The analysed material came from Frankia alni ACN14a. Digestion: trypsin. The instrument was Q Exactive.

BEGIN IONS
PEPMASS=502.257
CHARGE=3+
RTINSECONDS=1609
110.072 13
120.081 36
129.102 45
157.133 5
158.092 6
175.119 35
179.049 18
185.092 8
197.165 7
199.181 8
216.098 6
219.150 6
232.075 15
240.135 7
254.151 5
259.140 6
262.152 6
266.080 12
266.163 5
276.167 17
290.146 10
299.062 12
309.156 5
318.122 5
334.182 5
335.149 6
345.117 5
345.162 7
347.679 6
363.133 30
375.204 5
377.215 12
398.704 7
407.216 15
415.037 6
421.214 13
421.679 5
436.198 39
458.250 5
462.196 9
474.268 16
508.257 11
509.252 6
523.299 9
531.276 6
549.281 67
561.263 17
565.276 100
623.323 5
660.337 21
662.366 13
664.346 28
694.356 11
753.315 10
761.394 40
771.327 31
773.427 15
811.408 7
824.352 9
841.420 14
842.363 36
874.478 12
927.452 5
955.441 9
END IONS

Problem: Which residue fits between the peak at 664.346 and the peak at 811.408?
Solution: Spacing 147.062 -> phenylalanine (F), residue mass 147.068.

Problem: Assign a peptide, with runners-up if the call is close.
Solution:
1. HKVAEEFVGMTTR, probability 98%

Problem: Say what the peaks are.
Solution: 565.276 y5, 120.081 F immonium, 175.119 y1, 664.346 y6, 276.167 y2, 841.420 b7, 110.072 H immonium, 421.214 b7++, 377.215 y3, 694.356 b6, 508.257 y4, 811.408 y7, 158.092 y1-NH3, 259.140 y2-NH3, 347.679 b6++, 266.163 b2
Likely also present: EGRPSEDAILTC(cam)R (3+, m/z 501.91): 335.149 y2, 436.198 y3, 549.281 y4, 662.366 y5, 771.327 b7, 842.363 b8